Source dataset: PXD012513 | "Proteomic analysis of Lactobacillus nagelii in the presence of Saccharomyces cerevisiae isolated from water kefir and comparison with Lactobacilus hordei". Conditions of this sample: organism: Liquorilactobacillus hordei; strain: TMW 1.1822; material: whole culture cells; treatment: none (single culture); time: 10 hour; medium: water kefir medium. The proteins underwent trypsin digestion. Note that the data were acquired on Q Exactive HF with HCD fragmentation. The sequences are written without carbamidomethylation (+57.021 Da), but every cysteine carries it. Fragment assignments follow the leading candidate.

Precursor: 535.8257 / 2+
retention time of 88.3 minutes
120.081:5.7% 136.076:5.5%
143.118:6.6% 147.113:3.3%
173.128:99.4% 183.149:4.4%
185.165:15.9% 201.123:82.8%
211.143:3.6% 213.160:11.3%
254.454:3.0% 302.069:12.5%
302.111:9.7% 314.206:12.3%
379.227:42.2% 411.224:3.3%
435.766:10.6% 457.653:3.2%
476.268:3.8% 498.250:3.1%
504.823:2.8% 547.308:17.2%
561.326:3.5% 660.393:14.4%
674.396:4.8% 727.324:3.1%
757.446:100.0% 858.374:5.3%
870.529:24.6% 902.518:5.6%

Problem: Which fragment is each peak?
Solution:
147.113	y1 +K
476.268	y4 +ESL
547.308	y5 +A
660.393	y6 +L
757.446	y7 +P
379.227	y7++
870.529	y8 +L
435.766	y8++
201.123	b2 +SI
314.206	b3 +L
173.128	a2
183.149	LP-CO internal
211.143	LP internal
411.224	PLAE internal

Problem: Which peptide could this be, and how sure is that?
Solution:
1. SILPLAESLK [secure]

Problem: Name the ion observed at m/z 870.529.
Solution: Ion y8 is the peak at m/z 870.529: the last 8 residues (LPLAESLK), charge 1+.

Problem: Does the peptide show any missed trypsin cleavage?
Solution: No missed cleavages.

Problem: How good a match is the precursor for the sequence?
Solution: Taking 535.8264 as the calculated m/z, the error equals -1.4 ppm.

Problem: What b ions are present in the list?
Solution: b2 and b3.